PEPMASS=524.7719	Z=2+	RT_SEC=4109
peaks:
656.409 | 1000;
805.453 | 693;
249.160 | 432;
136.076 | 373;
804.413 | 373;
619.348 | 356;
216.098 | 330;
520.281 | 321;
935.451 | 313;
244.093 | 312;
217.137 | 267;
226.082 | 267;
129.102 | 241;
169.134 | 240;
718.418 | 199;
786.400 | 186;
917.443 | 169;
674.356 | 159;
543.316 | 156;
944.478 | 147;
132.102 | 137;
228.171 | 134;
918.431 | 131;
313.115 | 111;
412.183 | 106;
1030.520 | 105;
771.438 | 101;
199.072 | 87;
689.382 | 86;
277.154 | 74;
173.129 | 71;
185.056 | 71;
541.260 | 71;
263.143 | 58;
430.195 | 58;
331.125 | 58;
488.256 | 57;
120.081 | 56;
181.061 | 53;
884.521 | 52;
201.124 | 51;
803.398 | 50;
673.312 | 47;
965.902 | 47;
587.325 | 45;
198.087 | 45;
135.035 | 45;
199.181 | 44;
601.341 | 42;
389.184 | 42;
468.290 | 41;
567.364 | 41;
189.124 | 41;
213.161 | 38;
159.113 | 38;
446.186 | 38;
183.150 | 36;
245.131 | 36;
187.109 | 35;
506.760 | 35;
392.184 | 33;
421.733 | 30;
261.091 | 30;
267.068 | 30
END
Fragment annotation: 132.10 [y1], 216.10 [a2], 226.08 [b2-H2O], 244.09 [b2], 245.13 [y2-H2O], 263.14 [y2], 313.12 [b3-H2O], 331.13 [b3], 389.18 [internal KEM], 392.18 [y3], 412.18 [b4-H2O], 430.20 [b4], 488.26 [internal VKEM], 520.28 [y4], 601.34 [y5-H2O], 619.35 [y5], 718.42 [y6], 786.40 [b7], 805.45 [y7], 917.44 [b8]
Best hit: NESVVKEML
Reliability: 99%
Modified residues: none; Elemental formula: C44H77N11O16S; Monoisotopic mass: 1047.5270 Da; Mass error: +2.1 ppm; Cleavages seen: 7 of 8; Neutral mass: 1047.529 Da; Stretches of unproven order: N1-E2

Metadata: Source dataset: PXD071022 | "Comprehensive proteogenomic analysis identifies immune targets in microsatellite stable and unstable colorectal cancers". The analysed material came from Homo sapiens. Conditions of this sample: material: primary tumor tissue (colon); clinical group: colorectal adenocarcinoma; extract: HLA class I peptides (W6/32 immunoprecipitation). No digest: the peptides were measured without adding a protease. Analysis was carried out on Orbitrap Ascend.